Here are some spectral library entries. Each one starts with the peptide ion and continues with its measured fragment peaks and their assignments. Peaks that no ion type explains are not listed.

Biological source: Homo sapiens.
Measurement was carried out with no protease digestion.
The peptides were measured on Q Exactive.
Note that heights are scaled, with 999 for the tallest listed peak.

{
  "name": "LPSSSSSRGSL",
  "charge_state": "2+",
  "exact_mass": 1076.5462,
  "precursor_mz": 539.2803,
  "mass": [132.100, 157.097, 183.149, 185.092, 211.144, 298.176, 519.287, 606.320, 693.351, 762.370, 780.383, 849.404, 867.416, 928.446, 946.456, 964.468],
  "rel_int": [11, 21, 59, 45, 48, 18, 21, 65, 122, 26, 264, 49, 616, 53, 90, 999],
  "ion": ["y1", "internal PS-28", "a2", "internal PS", "b2", "b3", "y5", "y6", "y7", "y8-18", "y8", "y9-18", "y9", "b10-18", "b10", "y10"]
}
ID confidence: 0.99